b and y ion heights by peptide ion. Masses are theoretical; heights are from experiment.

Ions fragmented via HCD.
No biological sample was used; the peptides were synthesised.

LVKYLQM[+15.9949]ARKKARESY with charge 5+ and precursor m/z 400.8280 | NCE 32
182.081,5557 [y1]
213.160,556 [b2]
377.198,556 [y6²⁺]
419.224,556 [y10³⁺]
461.910,1389 [y11³⁺]
482.270,833 [b8²⁺]
499.605,3332 [y12³⁺]
504.318,833 [b4]
519.296,833 [y8²⁺]
553.959,8335 [y13³⁺]
554.815,3057 [y9²⁺]
560.321,556 [b9²⁺]
596.658,6113 [y14³⁺]
625.294,2223 [y5]
628.332,5000 [y10²⁺]
692.362,10000 [y11²⁺]
748.904,8892 [y12²⁺]
753.389,556 [y6]
830.435,2778 [y13²⁺]
881.484,556 [y7]

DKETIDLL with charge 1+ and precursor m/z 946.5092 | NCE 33
244.129,4600 [b2]
245.186,900 [y2]
373.172,6201 [b3]
474.219,6499 [b4]
587.304,8198 [b5]
702.330,10000 [b6]
815.415,5898 [b7]

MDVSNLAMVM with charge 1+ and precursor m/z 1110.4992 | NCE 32
247.075,3999 [b2]
346.143,6602 [b3]
433.175,2000 [b4]
547.218,3401 [b5]
660.302,10000 [b6]
731.339,9702 [b7]
862.380,3201 [b8]

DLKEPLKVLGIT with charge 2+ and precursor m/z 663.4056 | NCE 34
120.066,2900 [y1]
229.118,2000 [b2]
233.150,1600 [y2]
290.171,400 [y3]
357.213,2300 [b3]
403.255,600 [y4]
412.747,200 [b7²⁺]
420.781,400 [y8²⁺]
462.282,900 [b8²⁺]
486.256,10000 [b4]
502.324,300 [y5]
518.824,600 [b9²⁺]
547.334,900 [b10²⁺]
549.350,3401 [y10²⁺]
583.309,400 [b5]
603.876,900 [b11²⁺]
605.892,600 [y11²⁺]
630.419,1000 [y6]
696.393,1500 [b6]
743.503,300 [y7]
824.488,700 [b7]
840.555,6001 [y8]
923.556,1000 [b8]
969.598,1600 [y9]
1036.640,800 [b9]
1093.662,1400 [b10]
1097.693,500 [y10]
1206.746,300 [b11]

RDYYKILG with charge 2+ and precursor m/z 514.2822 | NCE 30
189.123,6099 [y2]
272.135,500 [b2]
302.207,600 [y3]
363.682,1200 [b5²⁺]
420.224,10000 [b6²⁺]
430.302,200 [y4]
435.199,600 [b3]
476.766,5098 [b7²⁺]
598.262,4099 [b4]
726.357,9399 [b5]
839.441,4700 [b6]
871.456,200 [y7]

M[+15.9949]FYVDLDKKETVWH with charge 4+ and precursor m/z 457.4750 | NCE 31
156.077,10000 [y1]
295.111,1200 [b2]
342.156,2700 [y2]
385.877,1899 [y9³⁺]
400.208,500 [y6²⁺]
424.219,400 [y10³⁺]
441.224,900 [y3]
457.242,1300 [y11³⁺]
458.174,3899 [b3]
464.256,2000 [y7²⁺]
511.596,500 [y12³⁺]
521.769,2900 [y8²⁺]
542.272,900 [y4]
578.311,1700 [y9²⁺]
635.825,2800 [y10²⁺]
671.315,800 [y5]
685.359,1500 [y11²⁺]
766.891,300 [y12²⁺]
799.410,700 [y6]

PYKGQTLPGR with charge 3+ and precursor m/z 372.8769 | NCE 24
165.100,1300 [y3²⁺]
175.119,800 [y1]
232.140,300 [y2]
261.123,200 [b2]
329.193,10000 [y3]
338.177,500 [b6²⁺]
389.218,200 [b3]
394.719,400 [b7²⁺]
428.754,600 [y8²⁺]
442.277,700 [y4]
510.285,1700 [y9²⁺]
543.325,600 [y5]
574.298,400 [b5]
675.346,800 [b6]
728.405,900 [y7]
788.430,200 [b7]

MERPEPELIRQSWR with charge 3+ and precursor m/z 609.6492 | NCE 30
175.119,3584 [y1]
261.090,1132 [b2]
361.198,378 [y2]
366.699,378 [y5²⁺]
370.673,566 [b6²⁺]
417.191,3020 [b3]
423.241,378 [y6²⁺]
435.195,566 [b7²⁺]
448.230,944 [y3]
479.783,6792 [y7²⁺]
491.737,189 [b8²⁺]
576.289,1698 [y4]
592.830,10000 [y9²⁺]
626.329,1132 [b10²⁺]
643.287,4341 [b5]
657.352,378 [y10²⁺]
690.359,755 [b11²⁺]
705.878,9434 [y11²⁺]
733.875,1510 [b12²⁺]
740.340,189 [b6]
826.914,1698 [b13²⁺]
869.382,3396 [b7]
982.466,1132 [b8]

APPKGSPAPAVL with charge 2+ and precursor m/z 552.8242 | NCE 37
132.102,500 [y1]
169.097,4500 [b2]
231.170,1700 [y2]
266.150,200 [b3]
318.179,500 [b7²⁺]
353.698,800 [b8²⁺]
394.245,300 [b4]
399.260,1000 [y4]
402.224,3301 [b9²⁺]
437.743,800 [b10²⁺]
451.266,200 [b5]
538.298,2100 [b6]
567.350,200 [y6]
635.351,2300 [b7]
706.388,10000 [b8]
803.441,1300 [b9]
874.478,4700 [b10]
936.551,900 [y10]
973.547,300 [b11]

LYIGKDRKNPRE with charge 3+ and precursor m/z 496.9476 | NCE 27
277.155,1700 [b2]
400.230,300 [y6²⁺]
457.744,200 [y7²⁺]
521.791,300 [y8²⁺]
550.302,4900 [y9²⁺]
606.844,10000 [y10²⁺]
688.376,2800 [y11²⁺]

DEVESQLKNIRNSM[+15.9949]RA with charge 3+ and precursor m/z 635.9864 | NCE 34
245.077,10000 [b2]
246.156,100 [y2]
344.145,1400 [b3]
432.229,200 [y7²⁺]
473.188,300 [b4]
489.251,500 [y8²⁺]
553.298,1000 [y9²⁺]
594.266,100 [y5]
609.840,1300 [y10²⁺]
656.846,200 [b11²⁺]
673.870,1200 [y11²⁺]
717.386,4900 [y12²⁺]
781.907,5698 [y13²⁺]
831.441,2400 [y14²⁺]

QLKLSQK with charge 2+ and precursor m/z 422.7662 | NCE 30
147.113,10000 [y1]
242.150,1500 [b2]
275.171,700 [y2]
302.195,1000 [y5²⁺]
349.713,700 [b6²⁺]
362.203,4199 [y3]
475.287,4299 [y4]
570.361,900 [b5]
603.382,5098 [y5]
698.420,1400 [b6]
716.466,2300 [y6]

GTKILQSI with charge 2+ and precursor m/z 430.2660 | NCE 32
132.102,10000 [y1]
159.076,1200 [b2]
219.134,7900 [y2]
287.171,1500 [b3]
347.193,700 [y3]
400.255,5400 [b4]
513.340,3601 [b5]
641.398,1100 [b6]
701.456,1000 [y6]
728.430,600 [b7]

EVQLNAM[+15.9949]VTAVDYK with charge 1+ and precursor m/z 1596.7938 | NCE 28
357.177,2300 [b3]
470.261,1700 [b4]
595.309,3301 [y5]
655.341,5898 [b6]
696.356,10000 [y6]
795.425,5801 [y7]
802.376,5098 [b7]
901.445,5298 [b8]
942.460,2300 [y8]
1002.492,4700 [b9]
1013.497,3899 [y9]
1073.530,3000 [b10]
1127.540,3501 [y10]
1172.598,3999 [b11]
1287.625,4399 [b12]
1368.683,2700 [y12]